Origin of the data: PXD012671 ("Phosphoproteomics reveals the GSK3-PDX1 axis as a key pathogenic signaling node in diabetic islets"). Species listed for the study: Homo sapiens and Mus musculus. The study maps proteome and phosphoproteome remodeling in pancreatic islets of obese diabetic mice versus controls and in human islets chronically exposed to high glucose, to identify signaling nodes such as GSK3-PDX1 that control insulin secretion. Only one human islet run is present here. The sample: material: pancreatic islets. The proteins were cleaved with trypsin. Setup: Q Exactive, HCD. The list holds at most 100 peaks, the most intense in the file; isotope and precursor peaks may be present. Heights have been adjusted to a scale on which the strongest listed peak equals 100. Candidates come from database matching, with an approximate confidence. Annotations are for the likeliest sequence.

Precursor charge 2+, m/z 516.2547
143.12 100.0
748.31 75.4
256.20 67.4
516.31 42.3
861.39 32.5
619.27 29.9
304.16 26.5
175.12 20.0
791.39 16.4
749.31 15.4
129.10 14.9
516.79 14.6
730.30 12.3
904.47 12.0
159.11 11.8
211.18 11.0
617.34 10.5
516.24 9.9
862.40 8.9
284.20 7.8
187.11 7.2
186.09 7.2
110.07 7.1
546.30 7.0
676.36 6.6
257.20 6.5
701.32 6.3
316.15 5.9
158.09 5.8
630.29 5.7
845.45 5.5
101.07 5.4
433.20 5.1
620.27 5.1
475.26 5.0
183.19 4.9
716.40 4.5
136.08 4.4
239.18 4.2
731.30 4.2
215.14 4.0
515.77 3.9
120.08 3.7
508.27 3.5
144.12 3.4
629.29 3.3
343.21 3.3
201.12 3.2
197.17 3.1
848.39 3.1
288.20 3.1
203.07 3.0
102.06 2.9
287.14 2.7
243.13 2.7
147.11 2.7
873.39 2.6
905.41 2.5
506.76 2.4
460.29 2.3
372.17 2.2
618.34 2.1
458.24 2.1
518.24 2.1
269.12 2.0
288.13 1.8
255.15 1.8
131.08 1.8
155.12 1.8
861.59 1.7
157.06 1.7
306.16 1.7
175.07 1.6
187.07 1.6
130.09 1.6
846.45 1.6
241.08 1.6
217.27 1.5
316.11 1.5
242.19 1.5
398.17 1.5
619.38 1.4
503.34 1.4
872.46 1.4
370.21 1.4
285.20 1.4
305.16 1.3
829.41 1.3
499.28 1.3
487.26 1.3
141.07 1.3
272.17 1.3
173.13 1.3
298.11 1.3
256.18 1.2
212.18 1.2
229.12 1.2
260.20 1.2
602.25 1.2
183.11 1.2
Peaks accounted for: y1 175.12 | y2 304.16 | y3 433.20 | y5 619.27 | y6 748.31 | y7 861.39 | b2 284.20 | y1-NH3 158.09 | y2-NH3 287.14 | y5-NH3 602.25 | y6-H2O 730.30 | a1 143.12 | a2 256.20 | internal EG 187.07 | internal LE-CO 215.14 | internal LE 243.13 | internal EGE-H2O 298.11 | internal EGE 316.11 | imm E 102.06 | a1 M+1 144.12 | a2 M+1 257.20 | b2 M+1 285.20 | y2 M+1 305.16 | y5 M+1 620.27 | y6-H2O M+1 731.30 | y6 M+1 749.31 | y7 M+1 862.40
Possible sequences:
- [Carbamidomethyl]-LLEGEEER (confidence 90%)
Precursor mass error: +1.7 ppm | Bonds covered: 6 of 7 | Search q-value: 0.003 | Observed mass: 1030.495 Da | Residues the ladder does not order: G4-E5